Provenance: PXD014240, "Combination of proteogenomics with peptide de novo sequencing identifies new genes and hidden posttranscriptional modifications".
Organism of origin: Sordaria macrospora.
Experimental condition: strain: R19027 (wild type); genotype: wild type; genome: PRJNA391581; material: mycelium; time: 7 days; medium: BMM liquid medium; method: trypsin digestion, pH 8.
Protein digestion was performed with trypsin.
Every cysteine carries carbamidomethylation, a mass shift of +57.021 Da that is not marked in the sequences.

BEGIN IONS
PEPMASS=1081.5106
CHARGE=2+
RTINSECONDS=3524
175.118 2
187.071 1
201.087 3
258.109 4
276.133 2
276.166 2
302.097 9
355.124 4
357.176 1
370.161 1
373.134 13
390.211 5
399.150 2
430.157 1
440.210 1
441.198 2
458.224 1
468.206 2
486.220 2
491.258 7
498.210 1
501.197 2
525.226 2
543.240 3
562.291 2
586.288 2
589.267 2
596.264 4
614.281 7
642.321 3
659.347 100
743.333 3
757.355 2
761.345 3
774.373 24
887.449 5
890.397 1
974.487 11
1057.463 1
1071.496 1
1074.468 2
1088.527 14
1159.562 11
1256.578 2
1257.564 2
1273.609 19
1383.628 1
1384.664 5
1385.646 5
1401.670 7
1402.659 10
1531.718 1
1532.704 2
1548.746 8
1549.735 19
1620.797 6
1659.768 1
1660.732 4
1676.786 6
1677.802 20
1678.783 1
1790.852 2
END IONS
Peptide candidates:
1. DGEALGAFQNANSIDPATNTR - 0.99
Mods: none
Monoisotopic mass: 2161.0036 Da
Mass error: +1.4 ppm
Matched intensity: 78%
Cleavages seen: 18 of 20
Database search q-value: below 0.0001
Species: Sordaria macrospora
Observed mass: 2161.007 Da
Residues the ladder does not order: D1-E3
Fragment matches:
175.118,y(1)
187.071,GE internal
201.087,EA internal
258.109,GEA internal
276.133,FQ internal
276.166,y(2)
302.097,b(3)
355.124,b(4)-H2O
373.134,b(4)
390.211,y(3)
458.224,a(5)
468.206,b(5)-H2O
486.220,b(5)
491.258,y(4)
525.226,b(6)-H2O
543.240,b(6)
562.291,y(5)
596.264,b(7)-H2O
614.281,b(7)
642.321,y(6)-NH3
659.347,y(6)
743.333,b(8)-H2O
757.355,y(7)-NH3
761.345,b(8)
774.373,y(7)
887.449,y(8)
974.487,y(9)
1057.463,b(11)-NH3
1071.496,y(10)-NH3
1074.468,b(11)
1088.527,y(10)
1159.562,y(11)
1256.578,y(12)-NH3
1257.564,b(13)-H2O
1273.609,y(12)
1384.664,y(13)-NH3
1401.670,y(13)
1531.718,y(14)-NH3
1548.746,y(14)
1659.768,y(16)-NH3
1676.786,y(16)